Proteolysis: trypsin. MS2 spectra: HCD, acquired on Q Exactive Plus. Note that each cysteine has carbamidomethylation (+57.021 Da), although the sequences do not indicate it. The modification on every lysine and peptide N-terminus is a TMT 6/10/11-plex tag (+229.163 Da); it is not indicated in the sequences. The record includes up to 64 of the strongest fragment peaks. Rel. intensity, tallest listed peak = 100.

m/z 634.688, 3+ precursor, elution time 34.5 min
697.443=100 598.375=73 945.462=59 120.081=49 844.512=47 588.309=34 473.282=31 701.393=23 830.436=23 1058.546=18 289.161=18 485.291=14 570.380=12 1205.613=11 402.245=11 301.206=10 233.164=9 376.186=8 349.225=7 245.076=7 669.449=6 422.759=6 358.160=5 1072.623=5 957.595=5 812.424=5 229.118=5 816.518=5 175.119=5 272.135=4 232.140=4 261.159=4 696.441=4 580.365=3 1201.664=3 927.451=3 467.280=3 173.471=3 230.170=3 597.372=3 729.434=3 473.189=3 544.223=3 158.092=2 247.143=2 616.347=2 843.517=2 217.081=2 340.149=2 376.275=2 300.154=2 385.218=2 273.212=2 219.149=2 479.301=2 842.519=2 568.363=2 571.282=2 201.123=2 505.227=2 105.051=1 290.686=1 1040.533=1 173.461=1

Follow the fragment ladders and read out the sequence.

At charge 3+, a precursor m/z of 634.688 gives a neutral mass of 1901.042 Da.

In the y series, reading runs from the C-terminus and begins at water plus a proton (19.018):
y1 175.119: +156.101 = R
y2 232.140: +57.021 = G
y3 289.161: +57.021 = G
y4 402.245: +113.084 = L/I
y5 473.282: +71.037 = A
y6 588.309: +115.027 = D
y7 701.393: +113.084 = L/I
y8 830.436: +129.043 = E
y9 945.462: +115.026 = D
y10 1058.546: +113.084 = L/I
y11 1205.613: +147.067 = F
Gap from the last y ion to MH+: 696.44 = an unresolved gap

b series, N-terminal residue first, counted from a proton (1.007):
b1 301.206: +300.199 = A with the terminal +229.16
b3 485.291: +184.085 = a gap (could be P + S, in either order)
b4 598.375: +113.084 = L/I
b5 697.443: +99.068 = V
b6 844.512: +147.069 = F
b7 957.595: +113.083 = L/I
b8 1072.623: +115.028 = D
b9 1201.664: +129.041 = E

Together the steps give A{184.085}LVFLDELDALGGR, with each open stretch written as its mass. L is written for L/I.

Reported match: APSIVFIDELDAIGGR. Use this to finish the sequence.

The gap of 184.085 is PS, calculated 184.085.
Peptide mass: 1901.046 Da (calculated).

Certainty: 0.99
Assignments: 175.119 (y1 +R), 232.140 (y2 +G), 289.161 (y3 +G), 402.245 (y4 +I), 473.282 (y5 +A), 588.309 (y6 +D), 701.393 (y7 +L), 830.436 (y8 +E), 945.462 (y9 +D), 1058.546 (y10 +I), 1205.613 (y11 +F), 301.206 (b1 +A), 485.291 (b3 +PS), 598.375 (b4 +I), 697.443 (b5 +V), 844.512 (b6 +F), 957.595 (b7 +I), 1072.623 (b8 +D), 1201.664 (b9 +E), 158.092 (y1-NH3), 272.135 (y3-NH3), 385.218 (y4-NH3), 571.282 (y6-NH3), 812.424 (y8-H2O), 927.451 (y9-H2O), 1040.533 (y10-H2O), 467.280 (b3-H2O), 580.365 (b4-H2O), 273.212 (a1), 570.380 (a4), 669.449 (a5), 816.518 (a6), 201.123 (int(SI)), 217.081 (int(DE-CO)), 219.149 (int(VF-CO)), 229.118 (int(ID)), 233.164 (int(FI-CO)), 245.076 (int(DE)), 247.143 (int(VF)), 261.159 (int(FI)), 300.154 (int(LDA)), 340.149 (int(IDE-H2O)), 358.160 (int(IDE)), 376.186 (int(FID)), 473.189 (int(DELD)), 505.227 (int(FIDE)), 120.081 (immonium F), 230.170 (intact tag)